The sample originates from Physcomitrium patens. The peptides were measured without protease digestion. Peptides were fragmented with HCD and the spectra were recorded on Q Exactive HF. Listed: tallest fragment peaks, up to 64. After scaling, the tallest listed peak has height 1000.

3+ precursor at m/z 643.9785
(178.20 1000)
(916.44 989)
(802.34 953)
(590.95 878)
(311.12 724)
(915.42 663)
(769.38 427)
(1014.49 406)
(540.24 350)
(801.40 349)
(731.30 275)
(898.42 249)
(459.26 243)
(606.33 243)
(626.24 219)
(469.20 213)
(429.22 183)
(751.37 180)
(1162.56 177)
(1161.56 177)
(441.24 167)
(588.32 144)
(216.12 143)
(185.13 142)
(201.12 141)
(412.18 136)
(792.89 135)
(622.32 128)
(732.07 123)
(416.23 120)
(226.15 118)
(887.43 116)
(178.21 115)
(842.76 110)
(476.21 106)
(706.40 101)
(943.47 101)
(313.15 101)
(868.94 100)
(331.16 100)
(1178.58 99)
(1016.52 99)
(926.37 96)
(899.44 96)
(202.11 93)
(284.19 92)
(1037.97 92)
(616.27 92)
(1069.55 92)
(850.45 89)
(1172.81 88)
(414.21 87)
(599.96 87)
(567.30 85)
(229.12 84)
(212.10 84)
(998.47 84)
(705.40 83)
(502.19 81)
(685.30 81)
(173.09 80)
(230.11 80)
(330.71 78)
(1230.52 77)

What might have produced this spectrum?
APNEQFDIVFKTAGTYE, probability 99%

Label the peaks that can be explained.
916.44 [y8+]; 802.34 [b7+]; 311.12 [y2+]; 915.42 [b8+]; 769.38 [y7+]; 1014.49 [b9+]; 540.24 [b5+]; 801.40 [b15-H2O++]; 731.30 [int PNEQFD]; 469.20 [int PNEQ]; 1162.56 [b10+ isotope]; 1161.56 [b10+]; 201.12 [int DI-CO]; 412.18 [b4+]; 622.32 [y11++]; 887.43 [a8+]; 331.16 [int TAGT]; 616.27 [int PNEQF]; 229.12 [int DI]; 212.10 [int PN]; 998.47 [y9-NH3+]; 173.09 [int TA]; 230.11 [int TAG]

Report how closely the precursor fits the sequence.
The m/z calculates to 643.9791, so the error is -1.0 ppm.

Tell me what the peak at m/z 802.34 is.
At m/z 802.34 the ion is b7+, which denotes the first 7 residues (APNEQFD), charge 1+.

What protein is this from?
Plastocyanin (LOC112295042, A9RDX6), residues 132 to 148.